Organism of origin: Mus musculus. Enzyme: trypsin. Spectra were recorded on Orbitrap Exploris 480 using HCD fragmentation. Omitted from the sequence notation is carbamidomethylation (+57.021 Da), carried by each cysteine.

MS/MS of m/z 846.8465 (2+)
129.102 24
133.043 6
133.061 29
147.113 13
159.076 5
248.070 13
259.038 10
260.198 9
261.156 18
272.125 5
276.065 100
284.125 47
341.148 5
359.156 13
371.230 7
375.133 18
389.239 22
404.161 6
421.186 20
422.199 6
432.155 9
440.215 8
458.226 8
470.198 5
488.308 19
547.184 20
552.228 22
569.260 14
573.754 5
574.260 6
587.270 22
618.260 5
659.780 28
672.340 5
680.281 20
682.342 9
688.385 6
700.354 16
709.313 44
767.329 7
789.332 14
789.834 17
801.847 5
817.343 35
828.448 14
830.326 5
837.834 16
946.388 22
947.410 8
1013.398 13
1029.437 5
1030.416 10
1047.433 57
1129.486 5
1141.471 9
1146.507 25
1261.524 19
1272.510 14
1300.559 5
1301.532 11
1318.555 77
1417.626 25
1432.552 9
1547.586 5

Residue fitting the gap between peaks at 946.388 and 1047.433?
Gap of 101.045 observed, consistent with residue mass 101.048 for threonine (T).

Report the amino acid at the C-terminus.
K = lysine.

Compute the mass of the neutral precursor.
1691.678 Da, obtained as 2 × (m/z − 1.00728).

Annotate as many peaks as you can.
m/z 147.113: y1
m/z 261.156: y2
m/z 421.186: y3
m/z 552.228: y4
m/z 680.281: y5
m/z 817.343: y6
m/z 946.388: y7
m/z 1047.433: y8
m/z 1146.507: y9
m/z 573.754: y9^2
m/z 1261.524: y10
m/z 1318.555: y11
m/z 659.780: y11^2
m/z 1417.626: y12
m/z 709.313: y12^2
m/z 789.332: y13^2
m/z 276.065: b2
m/z 375.133: b3
m/z 432.155: b4
m/z 547.184: b5
m/z 1013.398: b9
m/z 1141.471: b10
m/z 1272.510: b11
m/z 1432.552: b12
m/z 129.102: y1-H2O
m/z 404.161: y3-NH3
m/z 1029.437: y8-H2O
m/z 1030.416: y8-NH3
m/z 1129.486: y9-NH3
m/z 1300.559: y11-H2O
m/z 1301.532: y11-NH3
m/z 248.070: a2
m/z 837.834: p-H2O^2
m/z 272.125: int VGD
m/z 133.043: C(cam) immonium
m/z 574.260: y9^2 isotope
m/z 789.834: y13^2 isotope

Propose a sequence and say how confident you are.
DCVGDVTEHQMCNK
Probability: 99%

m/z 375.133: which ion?
Ion: b3. m/z: 375.133. Corresponds to the first 3 residues (DCV), charge 1+.

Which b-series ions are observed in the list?
b2, b3, b4, b5, b9, b10, b11 and b12.

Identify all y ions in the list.
y1, y2, y3, y4, y5, y6, y7, y8, y9, y10, y11, y12 and y13.

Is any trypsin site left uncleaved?
Zero.